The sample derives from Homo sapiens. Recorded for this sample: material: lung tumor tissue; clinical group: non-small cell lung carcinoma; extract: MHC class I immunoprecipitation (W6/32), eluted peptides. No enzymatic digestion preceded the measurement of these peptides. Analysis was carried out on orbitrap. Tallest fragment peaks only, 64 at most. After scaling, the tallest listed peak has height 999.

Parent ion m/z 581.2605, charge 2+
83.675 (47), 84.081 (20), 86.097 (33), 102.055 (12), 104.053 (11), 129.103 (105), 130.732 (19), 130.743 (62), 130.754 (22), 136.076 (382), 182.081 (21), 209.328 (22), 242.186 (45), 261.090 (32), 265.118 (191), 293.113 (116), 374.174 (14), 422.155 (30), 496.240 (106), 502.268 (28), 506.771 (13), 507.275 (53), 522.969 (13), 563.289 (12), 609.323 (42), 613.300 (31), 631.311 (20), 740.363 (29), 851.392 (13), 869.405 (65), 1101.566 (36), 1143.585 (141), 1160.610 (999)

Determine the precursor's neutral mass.
Using (m/z − 1.00728) × 2, the mass is 1160.506 Da.

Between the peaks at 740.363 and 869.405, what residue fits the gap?
The spacing comes out at 129.042. That corresponds to glutamate (E), residue mass 129.043.

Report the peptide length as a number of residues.
9 residues in total.

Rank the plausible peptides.
YEEMLKEGY
Conf.: 0.99

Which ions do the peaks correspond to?
182.08  y1
496.24  y4
609.32  y5
740.36  y6
869.41  y7
293.11  b2
422.16  b3
851.39  y7-H2O
265.12  a2
374.17  internal-EML
502.27  internal-EMLK
84.08  immonium K-NH3
86.10  immonium L/I
102.06  immonium E
104.05  immonium M
136.08  immonium Y

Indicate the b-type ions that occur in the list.
b2 and b3.

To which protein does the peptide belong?
RING finger and CHY zinc finger domain-containing protein 1 (RCHY1, Q96PM5), residues 173 to 181.

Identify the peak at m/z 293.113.
m/z 293.113 = b2; the first 2 residues (YE), charge 1+.